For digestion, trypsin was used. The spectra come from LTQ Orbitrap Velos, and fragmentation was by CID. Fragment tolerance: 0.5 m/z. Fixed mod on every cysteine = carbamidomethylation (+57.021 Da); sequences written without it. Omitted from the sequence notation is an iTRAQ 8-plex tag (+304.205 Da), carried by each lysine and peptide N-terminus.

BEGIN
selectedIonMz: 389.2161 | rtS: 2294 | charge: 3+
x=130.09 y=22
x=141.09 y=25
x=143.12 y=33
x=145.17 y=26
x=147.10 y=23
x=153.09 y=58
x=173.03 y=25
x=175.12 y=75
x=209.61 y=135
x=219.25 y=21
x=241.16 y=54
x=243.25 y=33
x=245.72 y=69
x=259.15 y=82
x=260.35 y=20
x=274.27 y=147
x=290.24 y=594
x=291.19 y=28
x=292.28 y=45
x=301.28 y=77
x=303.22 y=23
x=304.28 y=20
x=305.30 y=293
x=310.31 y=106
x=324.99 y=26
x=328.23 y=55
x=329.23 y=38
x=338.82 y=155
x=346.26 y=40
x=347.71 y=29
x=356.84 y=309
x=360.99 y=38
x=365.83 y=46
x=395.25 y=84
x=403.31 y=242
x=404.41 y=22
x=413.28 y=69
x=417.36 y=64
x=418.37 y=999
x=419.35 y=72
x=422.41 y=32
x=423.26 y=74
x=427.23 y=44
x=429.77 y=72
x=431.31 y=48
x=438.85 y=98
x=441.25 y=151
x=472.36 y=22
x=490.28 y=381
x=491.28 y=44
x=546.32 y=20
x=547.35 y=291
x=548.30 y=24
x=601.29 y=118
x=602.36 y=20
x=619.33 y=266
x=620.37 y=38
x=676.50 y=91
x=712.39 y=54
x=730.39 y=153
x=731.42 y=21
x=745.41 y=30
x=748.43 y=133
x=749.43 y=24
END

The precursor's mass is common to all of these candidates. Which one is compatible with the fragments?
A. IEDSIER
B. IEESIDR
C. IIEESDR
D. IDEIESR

B
Matching b and y ions: 10 for A, 12 for B, 5 for C and 3 for D.

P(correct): 0.95
Also possible: LEESLDR, 0.05
Labelled peaks (top candidate): 175.12 = y1, 245.72 = y4²⁺, 274.27 = b2²⁺, 290.24 = y2, 310.31 = y5²⁺, 338.82 = b3²⁺, 403.31 = y3, 404.41 = y3 M+1, 418.37 = b1, 419.35 = b1 M+1, 438.85 = b5²⁺, 490.28 = y4, 491.28 = y4 M+1, 547.35 = b2, 548.30 = b2 M+1, 619.33 = y5, 620.37 = y5 M+1, 676.50 = b3, 730.39 = y6-H2O, 748.43 = y6, 749.43 = y6 M+1